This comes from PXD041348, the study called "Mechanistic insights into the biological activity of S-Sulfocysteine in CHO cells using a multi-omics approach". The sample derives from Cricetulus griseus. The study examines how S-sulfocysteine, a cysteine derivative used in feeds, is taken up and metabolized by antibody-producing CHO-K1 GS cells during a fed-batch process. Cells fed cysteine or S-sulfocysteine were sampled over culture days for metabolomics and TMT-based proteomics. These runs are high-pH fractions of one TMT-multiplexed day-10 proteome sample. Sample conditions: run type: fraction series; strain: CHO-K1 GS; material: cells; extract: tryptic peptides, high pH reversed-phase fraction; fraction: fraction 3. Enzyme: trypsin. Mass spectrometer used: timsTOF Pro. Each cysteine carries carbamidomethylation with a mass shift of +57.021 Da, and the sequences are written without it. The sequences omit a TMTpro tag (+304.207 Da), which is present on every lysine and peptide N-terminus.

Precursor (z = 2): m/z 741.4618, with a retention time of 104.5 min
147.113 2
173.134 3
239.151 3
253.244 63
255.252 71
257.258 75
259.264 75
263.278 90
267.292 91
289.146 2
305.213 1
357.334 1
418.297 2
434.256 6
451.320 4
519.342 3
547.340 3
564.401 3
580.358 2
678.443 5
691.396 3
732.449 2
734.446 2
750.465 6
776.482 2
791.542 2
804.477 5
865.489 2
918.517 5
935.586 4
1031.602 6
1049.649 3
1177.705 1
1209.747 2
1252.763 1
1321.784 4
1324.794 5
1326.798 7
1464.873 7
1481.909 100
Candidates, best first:
- EIGSINLK (0.90)
Mods: only the fixed ones; Error: -1.3 ppm; Explained intensity: 23%; Cleavages seen: 6 of 7; Order not shown by the fragments: G3-S4
Marked peaks: 1481.91 (p) | 434.26 (b1) | 1031.60 (b7) | 918.52 (b6) | 678.44 (y3) | 804.48 (b5) | 451.32 (y1) | 935.59 (y6) | 691.40 (b4) | 547.34 (b2) | 519.34 (a2) | 564.40 (y2) | 776.48 (a5) | 791.54 (y4) | 732.45 (p-H2O++) | 305.21 (cleaved tag)